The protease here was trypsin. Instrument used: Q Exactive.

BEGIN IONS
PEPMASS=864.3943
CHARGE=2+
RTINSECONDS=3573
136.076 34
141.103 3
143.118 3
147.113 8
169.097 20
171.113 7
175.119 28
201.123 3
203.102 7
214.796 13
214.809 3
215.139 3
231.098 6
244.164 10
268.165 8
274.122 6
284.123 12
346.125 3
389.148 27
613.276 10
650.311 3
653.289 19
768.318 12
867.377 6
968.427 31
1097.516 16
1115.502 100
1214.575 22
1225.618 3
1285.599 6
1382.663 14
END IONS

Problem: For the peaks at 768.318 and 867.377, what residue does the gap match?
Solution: The observed gap, 99.059, agrees with the residue mass of valine (V), 99.068.

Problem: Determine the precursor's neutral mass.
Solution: Result 1726.774 Da; calc: (m/z − 1.00728) × 2.

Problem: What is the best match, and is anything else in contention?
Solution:
* TEDPAVFTVN[Deamidated]YQ[Deamidated]GER | 0.99

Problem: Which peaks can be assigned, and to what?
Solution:
Y immonium: 136.076
internal PA-CO: 141.103
internal AV-CO: 143.118
internal PA: 169.097
internal AV: 171.113
y1: 175.119
internal TV: 201.123
a2: 203.102
b2: 231.098
internal PAV: 268.165
internal DPA: 284.123
b3: 346.125
b6: 613.276
y5: 653.289
y6: 768.318
y7: 867.377
y8: 968.427
y9: 1115.502
y10: 1214.575
y11: 1285.599
y12: 1382.663

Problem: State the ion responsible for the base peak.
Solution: At m/z 1115.502: y9, corresponding to the last 9 residues (FTVNYQGER), charge 1+.